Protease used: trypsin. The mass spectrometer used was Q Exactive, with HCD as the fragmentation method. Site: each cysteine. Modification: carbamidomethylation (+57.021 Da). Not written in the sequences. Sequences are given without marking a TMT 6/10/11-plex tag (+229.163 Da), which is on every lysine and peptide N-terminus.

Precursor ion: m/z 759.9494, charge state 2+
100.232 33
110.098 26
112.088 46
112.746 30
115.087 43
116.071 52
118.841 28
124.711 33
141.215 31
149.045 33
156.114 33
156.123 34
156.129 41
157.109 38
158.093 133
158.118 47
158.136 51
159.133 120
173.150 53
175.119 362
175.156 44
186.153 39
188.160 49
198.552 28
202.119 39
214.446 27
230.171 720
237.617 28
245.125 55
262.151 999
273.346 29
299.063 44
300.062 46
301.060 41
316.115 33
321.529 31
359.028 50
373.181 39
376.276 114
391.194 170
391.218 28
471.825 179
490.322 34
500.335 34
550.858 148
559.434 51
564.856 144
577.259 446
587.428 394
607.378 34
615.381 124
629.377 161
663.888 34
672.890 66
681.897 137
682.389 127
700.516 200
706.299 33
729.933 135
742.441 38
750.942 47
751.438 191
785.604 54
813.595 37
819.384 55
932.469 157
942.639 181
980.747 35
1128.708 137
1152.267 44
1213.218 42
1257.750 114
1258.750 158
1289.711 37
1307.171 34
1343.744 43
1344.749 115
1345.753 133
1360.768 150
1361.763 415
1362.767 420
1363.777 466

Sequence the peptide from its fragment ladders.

The uncharged mass of the precursor at m/z 759.9494 (2+) is 1517.884 Da.

From a start of water plus a proton (19.018), the y ions read from the C-terminal end:
y1 175.119: +156.101 = R
y2 262.151: +87.032 = S
y3 391.194: +129.043 = E
y? 577.259: +186.065 = possibly W, or A + D, or E + G (order not shown)
y? 706.299: +129.040 = E
y? 819.384: +113.085 = L/I
y? 932.469: +113.085 = L/I
Beyond the last y ion, up to the whole peptide (MH+): 586.42 = K(+229.16) with the terminal +229.16

The b-ion series, read from the N-terminus, with a start of 1.007 (one proton):
b1 587.428: +586.421 = K(+229.16) with the terminal +229.16
b2 700.516: +113.088 = L/I
b3 813.595: +113.079 = L/I
b4 942.639: +129.044 = E
b? 1128.708: +186.069 = possibly W, or A + D, or E + G (order not shown)
b? 1257.750: +129.042 = E
Last b ion to whole peptide (MH+, less water): 243.13 = possibly R + S (order not shown)

Partial sequence: KLLE[gap 186.069]ESR. Each L may be isoleucine.

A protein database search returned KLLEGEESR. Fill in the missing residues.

186.069 = GE (calculated 186.064)
Peptide mass: 1517.882 Da (calculated).

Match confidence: 99%
Fragment assignments: y1 175.119, y2 262.151, y3 391.194, y5 577.259, y6 706.299, y7 819.384, y8 932.469, b1 587.428, b2 700.516, b3 813.595, b4 942.639, b4(2+) 471.825, b5(2+) 500.335, b6 1128.708, b6(2+) 564.856, b7 1257.750, b7(2+) 629.377, b8(2+) 672.890, y1-18 157.109, y1-17 158.093, y2-17 245.125, y3-18 373.181, b8-18(2+) 663.888, a1 559.434, a3 785.604, p-18(2+) 750.942, p-17(2+) 751.438, internal-EGE 316.115, imm(R-17) 112.088, whole tag 230.171, b7+i 1258.750